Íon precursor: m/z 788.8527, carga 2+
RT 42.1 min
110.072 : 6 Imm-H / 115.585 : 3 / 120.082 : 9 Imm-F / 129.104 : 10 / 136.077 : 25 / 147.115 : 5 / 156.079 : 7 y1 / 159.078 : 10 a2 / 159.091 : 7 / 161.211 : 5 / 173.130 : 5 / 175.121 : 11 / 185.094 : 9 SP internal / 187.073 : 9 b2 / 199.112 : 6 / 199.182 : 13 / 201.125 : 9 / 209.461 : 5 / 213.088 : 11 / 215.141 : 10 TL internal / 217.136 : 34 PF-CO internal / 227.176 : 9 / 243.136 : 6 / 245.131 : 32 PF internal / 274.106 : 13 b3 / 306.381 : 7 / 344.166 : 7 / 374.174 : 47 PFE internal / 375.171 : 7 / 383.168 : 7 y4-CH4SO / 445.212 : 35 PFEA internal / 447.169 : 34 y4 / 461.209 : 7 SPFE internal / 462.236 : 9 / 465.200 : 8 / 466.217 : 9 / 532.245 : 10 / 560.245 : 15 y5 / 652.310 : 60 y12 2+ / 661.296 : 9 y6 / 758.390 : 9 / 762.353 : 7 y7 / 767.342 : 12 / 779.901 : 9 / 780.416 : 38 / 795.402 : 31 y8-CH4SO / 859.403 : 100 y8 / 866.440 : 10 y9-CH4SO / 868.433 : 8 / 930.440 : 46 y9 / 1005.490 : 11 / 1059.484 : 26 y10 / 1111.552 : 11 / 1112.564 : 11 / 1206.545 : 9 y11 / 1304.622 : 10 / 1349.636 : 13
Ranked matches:
1. DASPFEAPTTLGSM[Oxidation]H [firm]
Calculated mass: 1575.6875 Da
Bonds covered: 11 of 14
Organism: Homo sapiens
Observed mass: 1575.691 Da
Residues the ladder does not order: D1-A2, G12-M14

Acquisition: Sampled organism(s): Homo sapiens. MS2 fragmentation method: HCD.